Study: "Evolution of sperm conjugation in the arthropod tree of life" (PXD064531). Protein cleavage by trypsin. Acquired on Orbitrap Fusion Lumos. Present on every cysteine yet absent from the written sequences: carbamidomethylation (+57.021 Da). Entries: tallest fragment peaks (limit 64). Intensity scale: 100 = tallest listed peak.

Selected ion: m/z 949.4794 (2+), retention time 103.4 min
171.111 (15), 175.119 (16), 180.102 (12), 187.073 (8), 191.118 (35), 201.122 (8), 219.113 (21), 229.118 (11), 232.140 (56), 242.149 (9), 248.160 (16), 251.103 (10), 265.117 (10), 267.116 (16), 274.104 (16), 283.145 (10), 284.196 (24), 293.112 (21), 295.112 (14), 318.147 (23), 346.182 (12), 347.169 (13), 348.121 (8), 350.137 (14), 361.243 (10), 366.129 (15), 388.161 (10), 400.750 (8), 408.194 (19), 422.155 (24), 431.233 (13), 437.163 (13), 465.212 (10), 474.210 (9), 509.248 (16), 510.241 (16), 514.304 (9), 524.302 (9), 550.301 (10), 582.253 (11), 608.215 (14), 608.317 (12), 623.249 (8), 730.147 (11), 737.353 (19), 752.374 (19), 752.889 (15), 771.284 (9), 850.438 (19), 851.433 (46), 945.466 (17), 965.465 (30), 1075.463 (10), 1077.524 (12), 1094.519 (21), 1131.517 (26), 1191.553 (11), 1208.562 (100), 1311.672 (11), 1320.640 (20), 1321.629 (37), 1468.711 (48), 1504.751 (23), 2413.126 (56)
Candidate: LGIM(ox)FINQDLEVYNGR
How sure: confident
Molecular formula: C84H132N22O26S; Backbone bonds with an ion: 12 of 15; Precursor neutral mass: 1896.944 Da
Peak labels:
171.111 15 b2
175.119 16 y1
180.102 12 ?
187.073 8 ?
191.118 35 ?
201.122 8 ?
219.113 21 ?
229.118 11 ?
232.140 56 y2
242.149 9 ?
248.160 16 ?
251.103 10 ?
265.117 10 ?
267.116 16 ?
274.104 16 ?
283.145 10 ?
284.196 24 b3
293.112 21 ?
295.112 14 ?
318.147 23 int. GIM(ox)
346.182 12 y3
347.169 13 ?
348.121 8 ?
350.137 14 ?
361.243 10 ?
366.129 15 ?
388.161 10 ?
400.750 8 ?
408.194 19 int. IM(ox)F
422.155 24 ?
431.233 13 b4
437.163 13 ?
465.212 10 int. GIM(ox)F
474.210 9 ?
509.248 16 y4
510.241 16 ?
514.304 9 b5-CH4SO
524.302 9 ?
550.301 10 ?
582.253 11 ?
608.215 14 ?
608.317 12 y5
623.249 8 ?
730.147 11 ?
737.353 19 y6
752.374 19 ?
752.889 15 ?
771.284 9 ?
850.438 19 y7
851.433 46 ?
945.466 17 ?
965.465 30 y8
1075.463 10 ?
1077.524 12 ?
1094.519 21 ?
1131.517 26 ?
1191.553 11 ?
1208.562 100 ?
1311.672 11 ?
1320.640 20 y11
1321.629 37 ?
1468.711 48 ?
1504.751 23 ?
2413.126 56 ?